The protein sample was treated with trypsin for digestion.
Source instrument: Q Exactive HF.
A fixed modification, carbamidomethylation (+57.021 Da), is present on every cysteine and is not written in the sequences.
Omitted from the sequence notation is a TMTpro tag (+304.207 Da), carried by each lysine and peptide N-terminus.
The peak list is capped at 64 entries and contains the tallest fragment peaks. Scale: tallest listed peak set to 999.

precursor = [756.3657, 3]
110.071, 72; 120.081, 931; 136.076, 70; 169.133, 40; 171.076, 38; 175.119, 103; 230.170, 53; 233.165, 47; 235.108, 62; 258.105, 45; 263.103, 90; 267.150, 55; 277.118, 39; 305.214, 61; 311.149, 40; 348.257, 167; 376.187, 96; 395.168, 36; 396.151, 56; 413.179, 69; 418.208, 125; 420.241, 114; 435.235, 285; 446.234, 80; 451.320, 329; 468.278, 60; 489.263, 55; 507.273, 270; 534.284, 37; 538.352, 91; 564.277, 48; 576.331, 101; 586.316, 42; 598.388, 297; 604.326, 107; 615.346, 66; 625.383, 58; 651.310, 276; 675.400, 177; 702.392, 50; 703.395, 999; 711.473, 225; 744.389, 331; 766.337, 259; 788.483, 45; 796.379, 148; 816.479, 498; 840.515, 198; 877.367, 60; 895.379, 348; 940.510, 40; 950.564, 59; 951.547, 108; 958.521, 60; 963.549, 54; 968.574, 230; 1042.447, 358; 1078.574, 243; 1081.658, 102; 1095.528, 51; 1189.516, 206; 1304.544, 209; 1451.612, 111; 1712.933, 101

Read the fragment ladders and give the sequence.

Precursor (3+) at m/z 756.3657: neutral mass 2266.075 Da.

Reading the y ions from the C-terminus, with water plus a proton (19.018) as the start:
y1 175.119: +156.101 = R
y3 435.235: +260.116 = maybe L/I + M(+15.99), or P + Y; order not shown
y4 564.277: +129.042 = E
y5 651.310: +87.033 = S
y6 766.337: +115.027 = D
y7 895.379: +129.042 = E
y8 1042.447: +147.068 = F
y9 1189.516: +147.069 = F
y10 1304.544: +115.028 = D
y11 1451.612: +147.068 = F
Taking the last y ion from MH+ leaves 815.47 = a gap of unknown composition

Start at 1.007 (a proton) and follow the b series from the N-terminus:
b1 420.241: +419.234 = D with the terminal +304.21
b2 507.273: +87.032 = S
b3 604.326: +97.053 = P
b4 703.395: +99.069 = V
b5 816.479: +113.084 = L/I
b6 963.549: +147.070 = F
b7 1078.574: +115.025 = D

Together the steps give DSPVLFDFFEDSE[gap 260.116]R, with each open stretch written as its mass. Any L could be I.

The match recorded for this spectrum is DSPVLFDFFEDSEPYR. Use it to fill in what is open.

PY weighs 260.116, for the gap of 260.116.
Whole peptide: calculated 2266.075 Da, measured 2266.075.

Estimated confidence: 99%
Fragment assignments: 703.395 is b4, 120.081 is Imm-F, 816.479 is b5, 1042.447 is y8, 895.379 is y7, 435.235 is y3, 651.310 is y5, 507.273 is b2, 766.337 is y6, 1078.574 is b7, 1304.544 is y10, 1189.516 is y9, 675.400 is a4, 418.208 is y3-NH3, 420.241 is b1, 1451.612 is y11, 604.326 is b3, 175.119 is y1, 576.331 is a3, 376.187 is internal LFD, 263.103 is internal FD, 136.076 is Imm-Y, 235.108 is internal FD-CO, 305.214 is intact tag, 877.367 is y7-H2O, 489.263 is b2-H2O, 963.549 is b6, 564.277 is y4, 788.483 is a5, 586.316 is b3-H2O, 277.118 is internal FE